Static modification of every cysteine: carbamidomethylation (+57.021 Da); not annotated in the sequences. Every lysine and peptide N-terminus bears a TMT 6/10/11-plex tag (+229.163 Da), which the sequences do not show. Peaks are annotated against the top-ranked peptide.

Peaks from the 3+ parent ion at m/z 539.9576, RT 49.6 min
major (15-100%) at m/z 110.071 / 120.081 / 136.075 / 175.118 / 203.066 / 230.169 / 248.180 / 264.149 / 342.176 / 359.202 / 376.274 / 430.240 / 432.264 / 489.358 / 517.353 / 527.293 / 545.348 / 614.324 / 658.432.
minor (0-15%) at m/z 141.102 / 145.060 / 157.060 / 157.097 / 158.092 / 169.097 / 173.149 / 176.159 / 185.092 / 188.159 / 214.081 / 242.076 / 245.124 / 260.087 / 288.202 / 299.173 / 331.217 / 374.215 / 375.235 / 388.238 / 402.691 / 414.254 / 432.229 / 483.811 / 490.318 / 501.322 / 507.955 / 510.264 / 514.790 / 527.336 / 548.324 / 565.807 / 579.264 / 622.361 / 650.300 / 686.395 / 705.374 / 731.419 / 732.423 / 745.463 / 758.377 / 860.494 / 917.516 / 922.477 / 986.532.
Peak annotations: 175.118 y1 | 359.202 y3 | 430.240 y4 | 527.293 y5 | 264.149 y5^2+ | 614.324 y6 | 758.377 y8 | 331.217 b1 | 432.264 b2 | 545.348 b3 | 658.432 b4 | 745.463 b5 | 860.494 b6 | 917.516 b7 | 158.092 y1-17 | 245.124 y2-17 | 342.176 y3-17 | 510.264 y5-17 | 414.254 b2-18 | 527.336 b3-18 | 986.532 b8-18 | 517.353 a3 | 141.102 int PA-28 | 145.060 int GS | 157.097 int SP-28 | 169.097 int PA | 185.092 int SP | 203.066 int SD | 242.076 int SDG-18 | 260.087 int SDG | 230.169 intact tag
Peptide call: TTLLSDGSSPAPSR - 0.99
Bonds covered: 12 of 13
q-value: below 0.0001
Protein: Rho guanine nucleotide exchange factor 18 (Arhgef18, Q6P9R4)
Residues: 368-381
Protein's organism: Mus musculus
Measured neutral mass: 1616.851 Da

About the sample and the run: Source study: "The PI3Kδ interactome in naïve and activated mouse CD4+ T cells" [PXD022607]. Organism(s): Mus musculus. Affinity purification of biotin-tagged PI3K p110δ from primary mouse CD4+ T cells, compared with control purifications from BirA-only mice, identifies the p110δ interactome. Purifications from unstimulated and TCR-stimulated cells were compared, and the interactome of naïve CD4+ T cells was compared with that of IL-2-expanded T cell blasts. Three independent experiments were TMT10plex-labelled and pooled. Recorded for this sample: material: CD4+ T cell blasts; extract: streptavidin affinity purification; mixed: p110δ-AviTag vs control pull-down, unstimulated vs TCR-stimulated. Peptides were produced with trypsin as the protease. MS2 spectra: HCD, acquired on Q Exactive Plus.